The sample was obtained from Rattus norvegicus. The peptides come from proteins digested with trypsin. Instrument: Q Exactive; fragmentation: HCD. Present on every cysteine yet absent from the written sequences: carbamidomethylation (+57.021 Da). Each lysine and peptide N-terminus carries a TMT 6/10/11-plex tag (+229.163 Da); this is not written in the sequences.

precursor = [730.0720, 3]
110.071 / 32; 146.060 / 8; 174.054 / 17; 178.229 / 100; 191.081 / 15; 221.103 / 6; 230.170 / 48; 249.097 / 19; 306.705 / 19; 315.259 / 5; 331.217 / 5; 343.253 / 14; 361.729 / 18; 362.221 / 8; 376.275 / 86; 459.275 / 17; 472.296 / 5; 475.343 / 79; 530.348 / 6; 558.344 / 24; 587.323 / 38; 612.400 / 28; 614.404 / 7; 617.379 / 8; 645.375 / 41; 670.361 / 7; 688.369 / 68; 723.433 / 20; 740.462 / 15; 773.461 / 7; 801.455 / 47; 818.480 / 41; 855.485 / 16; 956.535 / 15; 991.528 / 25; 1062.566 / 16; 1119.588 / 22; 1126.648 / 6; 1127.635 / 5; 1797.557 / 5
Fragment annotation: 376.275 y1+, 475.343 y2+, 612.400 y3+, 306.705 y3++, 740.462 y4+, 855.485 y5+, 956.535 y6+, 1126.648 y8+, 343.253 b1+, 472.296 b2+, 587.323 b3+, 688.369 b4+, 801.455 b5+, 991.528 b6+, 1062.566 b7+, 1119.588 b8+, 723.433 y4-NH3+, 362.221 y4-NH3++, 670.361 b4-H2O+, 315.259 a1+, 773.461 a5+, 110.071 imm. H, 230.170 cleaved tag
Peptide: LEDTLW(+3.99)AGLTDQHVK
Match confidence: probable, 90%
Not ruled out: none in contention
PTMs: oxidation to kynurenine on W6 | Theoretical neutral mass: 2187.1941 Da | Explained intensity: 65% | Bonds covered: 14 of 14 | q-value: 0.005 | Species: Rattus norvegicus | Measured neutral mass: 2187.194 Da | Order not shown by the fragments: none